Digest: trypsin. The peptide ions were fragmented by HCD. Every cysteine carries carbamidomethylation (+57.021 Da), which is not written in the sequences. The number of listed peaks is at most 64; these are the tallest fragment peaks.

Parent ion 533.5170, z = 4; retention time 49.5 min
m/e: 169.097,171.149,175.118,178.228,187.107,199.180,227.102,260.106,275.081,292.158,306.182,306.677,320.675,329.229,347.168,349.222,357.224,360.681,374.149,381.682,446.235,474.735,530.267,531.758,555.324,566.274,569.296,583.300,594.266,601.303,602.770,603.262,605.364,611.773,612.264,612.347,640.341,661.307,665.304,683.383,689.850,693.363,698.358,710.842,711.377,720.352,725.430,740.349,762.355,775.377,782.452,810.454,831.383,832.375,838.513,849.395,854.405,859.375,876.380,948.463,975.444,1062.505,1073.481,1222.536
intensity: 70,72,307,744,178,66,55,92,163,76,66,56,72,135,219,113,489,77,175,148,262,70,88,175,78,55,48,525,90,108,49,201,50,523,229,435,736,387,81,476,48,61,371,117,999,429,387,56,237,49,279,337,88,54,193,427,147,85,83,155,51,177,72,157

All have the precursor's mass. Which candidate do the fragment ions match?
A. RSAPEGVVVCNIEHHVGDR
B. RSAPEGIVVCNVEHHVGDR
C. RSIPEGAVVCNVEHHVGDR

Final answer: C, RSIPEGAVVCNVEHHVGDR. Matched b and y fragment ions: 7 for A, 17 for B and 20 for C.

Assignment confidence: very strong
Fragment annotation:
mz,ion
175.118,y1+
347.168,y3+
446.235,y4+
583.300,y5+
720.352,y6+
360.681,y6++
849.395,y7+
948.463,y8+
474.735,y8++
1062.505,y9+
531.758,y9++
1222.536,y10+
611.773,y10++
661.307,y11++
710.842,y12++
357.224,b3+
640.341,b6+
320.675,b6++
711.377,b7+
810.454,b8+
566.274,y5-NH3+
831.383,y7-H2O+
832.375,y7-NH3+
602.770,y10-H2O++
603.262,y10-NH3++
693.363,b7-H2O+
329.229,a3+
612.347,a6+
683.383,a7+
782.452,a8+
227.102,internal PE
260.106,internal VC
275.081,internal CN
374.149,internal VCN